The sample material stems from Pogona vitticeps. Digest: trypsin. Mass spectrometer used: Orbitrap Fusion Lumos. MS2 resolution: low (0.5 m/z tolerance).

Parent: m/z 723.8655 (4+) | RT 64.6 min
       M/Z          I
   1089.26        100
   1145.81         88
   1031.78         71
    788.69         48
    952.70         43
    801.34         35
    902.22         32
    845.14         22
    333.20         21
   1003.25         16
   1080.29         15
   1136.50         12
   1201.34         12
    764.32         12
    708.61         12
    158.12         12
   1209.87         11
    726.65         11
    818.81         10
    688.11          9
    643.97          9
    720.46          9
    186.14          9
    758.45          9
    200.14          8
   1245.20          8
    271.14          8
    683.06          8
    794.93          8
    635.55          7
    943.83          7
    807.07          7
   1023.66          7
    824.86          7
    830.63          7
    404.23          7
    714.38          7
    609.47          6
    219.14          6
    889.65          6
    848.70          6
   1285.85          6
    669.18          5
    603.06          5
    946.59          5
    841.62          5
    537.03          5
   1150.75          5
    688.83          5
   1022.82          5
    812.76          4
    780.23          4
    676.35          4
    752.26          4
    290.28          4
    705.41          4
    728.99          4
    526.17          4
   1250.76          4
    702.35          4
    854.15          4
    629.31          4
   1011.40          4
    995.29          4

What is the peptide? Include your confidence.
NAFAAQLDGTTNIC(cam)ETIGRHILTYGR
Confidence: 99%

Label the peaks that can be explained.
{"y5": 609.47, "y11^2": 643.97, "y12^2": 708.61, "y13^2": 788.69, "y14^2": 845.14, "y15^2": 902.22, "y16^2": 952.70, "y17^2": 1003.25, "y18^2": 1031.78, "y18^3": 688.11, "y19^2": 1089.26, "y19^3": 726.65, "y20^2": 1145.81, "y20^3": 764.32, "y21^2": 1209.87, "y22^2": 1245.20, "b2": 186.14, "b3": 333.20, "b4": 404.23, "y6-NH3": 705.41, "y19-H2O^2": 1080.29, "y19-H2O^3": 720.46, "y20-H2O^2": 1136.50, "b15-H2O^2": 794.93, "a2 or y1-NH3": 158.12, "y20-H2O^3 or y20-NH3^3": 758.45}

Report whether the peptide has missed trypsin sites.
n = 1; after R19.

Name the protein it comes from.
Cytochrome b-c1 complex subunit 1, mitochondrial (UQCRC1, A0A6J0TZD8), residues 398 to 423.

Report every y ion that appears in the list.
y5, y11, y12, y13, y14, y15, y16, y17, y18, y19, y20, y21 and y22.

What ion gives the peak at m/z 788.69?
m/z 788.69, ion y13^2, the last 13 residues (CETIGRHILTYGR), charge 2+.